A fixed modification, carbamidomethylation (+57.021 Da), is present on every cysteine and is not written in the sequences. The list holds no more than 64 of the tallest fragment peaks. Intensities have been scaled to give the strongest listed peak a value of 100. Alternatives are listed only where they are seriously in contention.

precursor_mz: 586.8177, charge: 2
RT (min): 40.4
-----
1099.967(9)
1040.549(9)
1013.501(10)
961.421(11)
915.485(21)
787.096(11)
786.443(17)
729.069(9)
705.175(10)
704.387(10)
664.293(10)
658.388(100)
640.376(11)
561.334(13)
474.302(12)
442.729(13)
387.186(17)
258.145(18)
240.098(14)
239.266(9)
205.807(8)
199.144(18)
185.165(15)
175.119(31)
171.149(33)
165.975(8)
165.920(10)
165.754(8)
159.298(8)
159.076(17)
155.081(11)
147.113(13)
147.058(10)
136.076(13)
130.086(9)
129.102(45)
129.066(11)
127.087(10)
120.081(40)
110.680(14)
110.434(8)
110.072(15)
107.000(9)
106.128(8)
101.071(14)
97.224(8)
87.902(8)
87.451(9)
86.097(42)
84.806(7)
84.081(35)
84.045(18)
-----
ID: TGVEQPSSVLR (confident)
PTMs: none; Chemical formula: C49H85N15O18; Monoisotopic mass: 1171.6197 Da; Bond coverage: 7 of 10; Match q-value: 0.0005; Species: Dicentrarchus labrax; Measured neutral mass: 1171.621 Da
Ion assignments:
- E-H2O immonium, 84.05
- L/I immonium, 86.10
- Q immonium, 101.07
- b2, 159.08
- y1, 175.12
- b3, 258.15
- b4, 387.19
- y4, 474.30
- y5, 561.33
- y6-H2O, 640.38
- y6, 658.39
- y7, 786.44
- y8, 915.49

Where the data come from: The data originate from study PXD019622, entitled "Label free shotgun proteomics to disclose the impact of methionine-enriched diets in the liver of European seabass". This one is from Dicentrarchus labrax. Sample conditions: material: liver; time: 85 days of feeding. Enzyme used for proteolysis: trypsin. Instrument = Q Exactive.